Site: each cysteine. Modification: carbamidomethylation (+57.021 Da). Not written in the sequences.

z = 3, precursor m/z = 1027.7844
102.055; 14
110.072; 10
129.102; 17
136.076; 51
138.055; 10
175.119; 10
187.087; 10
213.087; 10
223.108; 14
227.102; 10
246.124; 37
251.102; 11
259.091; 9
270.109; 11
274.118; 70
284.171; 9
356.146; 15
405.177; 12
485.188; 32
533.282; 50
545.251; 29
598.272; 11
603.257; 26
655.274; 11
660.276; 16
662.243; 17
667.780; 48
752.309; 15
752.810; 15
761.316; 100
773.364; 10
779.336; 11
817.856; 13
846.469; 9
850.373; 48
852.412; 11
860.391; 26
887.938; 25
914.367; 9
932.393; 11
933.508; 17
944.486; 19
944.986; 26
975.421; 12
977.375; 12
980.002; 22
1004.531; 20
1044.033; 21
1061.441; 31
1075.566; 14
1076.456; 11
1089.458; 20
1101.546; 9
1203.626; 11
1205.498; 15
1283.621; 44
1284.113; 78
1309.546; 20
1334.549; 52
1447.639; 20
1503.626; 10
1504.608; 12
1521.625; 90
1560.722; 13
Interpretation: SWFDKDAPEEEIIPDGYNDSLDTCHK
Match confidence: very strong
Competing matches: nothing close
Elemental formula: C134H193N33O49S; Explained intensity: 66%; Bonds covered: 16 of 25; Protein match: Dynein axonemal heavy chain 8 (DNAH8, Q96JB1); Taxon: Homo sapiens; Measured neutral mass: 3080.331 Da
Peaks accounted for: {"E immonium": 102.055, "H immonium": 110.072, "y1-H2O": 129.102, "Y immonium": 136.076, "PD internal": 213.087, "PE internal": 227.102, "a2": 246.124, "EE internal": 259.091, "PDG internal": 270.109, "b2": 274.118, "y2": 284.171, "PEE internal": 356.146, "PEEE internal": 485.188, "y4": 545.251, "PEEEI internal": 598.272, "b10++": 603.257, "y11++": 655.274, "y5": 660.276, "PDGYND internal": 662.243, "b11++": 667.780, "y13-H2O++": 752.309, "y13-NH3++": 752.810, "y13++": 761.316, "y6": 773.364, "b6": 779.336, "y14++": 817.856, "b7": 850.373, "y7": 860.391, "y8": 975.421, "b9": 1076.456, "y9": 1089.458, "b10": 1205.498, "y11": 1309.546, "b11": 1334.549, "b12": 1447.639, "y13-H2O": 1503.626, "y13-NH3": 1504.608, "y13": 1521.625, "b13": 1560.722}

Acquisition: Organism of origin: Homo sapiens. Experimental condition: material: ejaculated spermatozoa. The digesting enzyme was trypsin. Fragment ions were generated by HCD.